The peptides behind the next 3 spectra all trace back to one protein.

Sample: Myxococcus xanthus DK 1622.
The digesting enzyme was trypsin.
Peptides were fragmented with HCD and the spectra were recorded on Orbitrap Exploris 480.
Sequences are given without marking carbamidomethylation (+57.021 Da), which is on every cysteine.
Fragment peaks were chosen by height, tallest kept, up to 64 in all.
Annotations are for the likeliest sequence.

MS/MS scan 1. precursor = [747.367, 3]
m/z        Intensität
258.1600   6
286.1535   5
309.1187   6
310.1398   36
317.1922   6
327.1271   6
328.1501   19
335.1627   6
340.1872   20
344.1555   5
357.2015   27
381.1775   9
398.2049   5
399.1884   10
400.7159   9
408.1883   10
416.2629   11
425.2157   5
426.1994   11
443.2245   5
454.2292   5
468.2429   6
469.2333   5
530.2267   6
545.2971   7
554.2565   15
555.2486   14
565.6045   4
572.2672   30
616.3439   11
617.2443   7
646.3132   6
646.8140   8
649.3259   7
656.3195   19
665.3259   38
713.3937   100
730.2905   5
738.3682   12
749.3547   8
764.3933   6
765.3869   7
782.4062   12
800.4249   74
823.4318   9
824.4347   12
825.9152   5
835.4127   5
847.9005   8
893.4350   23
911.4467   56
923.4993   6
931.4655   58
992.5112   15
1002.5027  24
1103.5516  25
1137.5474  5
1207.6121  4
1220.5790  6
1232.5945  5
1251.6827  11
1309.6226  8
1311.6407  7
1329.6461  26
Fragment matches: y7 at 713.3937, y8 at 800.4249, y9 at 931.4655, b9 at 911.4467, y13++ at 665.3259, int PET-H2O at 310.1398, b6 at 572.2672, y7++ at 357.2015, y13 at 1329.6461, y11 at 1103.5516, y10 at 1002.5027, b9-H2O at 893.4350, int EPL at 340.1872, y13-H2O++ at 656.3195, int PET at 328.1501, b6-H2O at 554.2565, b8 at 782.4062, y4 at 416.2629, y6 at 616.3439, b5-NH3 at 426.1994, int PETA at 399.1884, y8++ at 400.7159, b13 at 1309.6226, y13-H2O at 1311.6407, y3 at 317.1922, b12-H2O at 1220.5790, int PETAM at 530.2267, b4-NH3 at 327.1271, b8-H2O at 764.3933, int PAEVA at 468.2429, y12 at 1232.5945, b4 at 344.1555, b11 at 1137.5474, b5 at 443.2245, b5-H2O at 425.2157, y16-H2O++ at 825.9152
Assignment: QGGTVEPLEPETAMSPAEVAAR
Conf.: 0.99
Close rivals: none in contention

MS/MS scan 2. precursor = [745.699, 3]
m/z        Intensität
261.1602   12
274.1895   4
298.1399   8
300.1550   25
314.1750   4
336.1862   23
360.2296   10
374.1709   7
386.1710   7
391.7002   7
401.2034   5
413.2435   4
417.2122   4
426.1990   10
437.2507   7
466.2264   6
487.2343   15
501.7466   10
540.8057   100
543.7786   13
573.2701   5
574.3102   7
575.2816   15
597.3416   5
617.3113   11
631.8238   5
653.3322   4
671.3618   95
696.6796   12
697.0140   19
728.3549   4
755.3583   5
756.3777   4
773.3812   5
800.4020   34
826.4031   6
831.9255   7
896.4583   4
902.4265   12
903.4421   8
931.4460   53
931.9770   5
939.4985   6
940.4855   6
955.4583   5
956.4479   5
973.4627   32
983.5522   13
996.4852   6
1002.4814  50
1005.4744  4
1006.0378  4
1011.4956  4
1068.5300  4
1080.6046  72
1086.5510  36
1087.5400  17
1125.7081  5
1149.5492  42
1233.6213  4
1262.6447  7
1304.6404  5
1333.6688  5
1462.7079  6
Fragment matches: y5 at 671.3618, y7 at 931.4460, y8 at 1002.4814, y9 at 1149.5492, b10 at 1086.5510, y6 at 800.4020, b9 at 973.4627, y5++ at 336.1862, y18+++ 13C at 697.0140, y9++ at 575.2816, b8 at 902.4265, y18+++ at 696.6796, int LF at 261.1602, int PEAQ at 426.1990, y8++ at 501.7466, int PEA at 298.1399, y3 at 437.2507, b3 at 374.1709, y10 at 1262.6447, y6-H2O++ at 391.7002, y14++ at 831.9255, y4 at 574.3102, y7++ at 466.2264, y12 at 1462.7079, int SLEA at 401.2034, b7 at 773.3812, b9-H2O at 955.4583, b7-H2O at 755.3583, b9-NH3 at 956.4479, b12 at 1304.6404, b5 at 573.2701, y10++ at 631.8238, y11 at 1333.6688, b11 at 1233.6213, y2 at 274.1895, b10-H2O at 1068.5300
Assignment: FPEAQSLEALFAMEPHYVR
Conf.: 0.95
Close rivals: none in contention

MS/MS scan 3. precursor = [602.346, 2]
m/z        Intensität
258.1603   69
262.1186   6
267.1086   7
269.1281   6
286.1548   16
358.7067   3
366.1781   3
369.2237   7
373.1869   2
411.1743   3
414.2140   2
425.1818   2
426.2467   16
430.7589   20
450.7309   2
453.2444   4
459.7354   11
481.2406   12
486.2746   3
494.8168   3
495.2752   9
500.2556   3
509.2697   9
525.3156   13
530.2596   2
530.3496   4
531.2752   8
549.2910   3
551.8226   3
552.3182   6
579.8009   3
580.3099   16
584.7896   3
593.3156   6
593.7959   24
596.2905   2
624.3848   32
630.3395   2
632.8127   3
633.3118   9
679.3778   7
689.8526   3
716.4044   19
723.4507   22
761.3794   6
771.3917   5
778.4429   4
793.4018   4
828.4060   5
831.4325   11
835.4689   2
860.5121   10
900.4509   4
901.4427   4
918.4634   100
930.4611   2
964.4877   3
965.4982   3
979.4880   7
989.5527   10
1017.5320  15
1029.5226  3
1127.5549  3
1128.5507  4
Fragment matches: y6 at 624.3848, y7 at 723.4507, y8++ at 430.7589, y4 at 426.2467, b5 at 580.3099, y5 at 525.3156, b4 at 481.2406, y8 at 860.5121, y9 at 989.5527, y9++ at 495.2752, b6 at 679.3778, y3 at 369.2237, a5 at 552.3182, a4 at 453.2444, b7 at 778.4429, y9-H2O++ at 486.2746, int EHV at 366.1781, y10++ at 551.8226, b8 at 835.4689
Assignment: TLEHVVVGPPR
Conf.: 0.99
Close rivals: none in contention

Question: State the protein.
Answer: Peptidase family M22, nonpeptidase-like protein (MXAN_2559, Q1D995).

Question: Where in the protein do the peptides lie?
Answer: TLEHVVVGPPR (37-47), QGGTVEPLEPETAMSPAEVAAR (142-163), FPEAQSLEALFAMEPHYVR (212-230).

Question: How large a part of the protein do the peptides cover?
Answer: Of the 255 residues in the protein, the peptides cover 52, or 20%.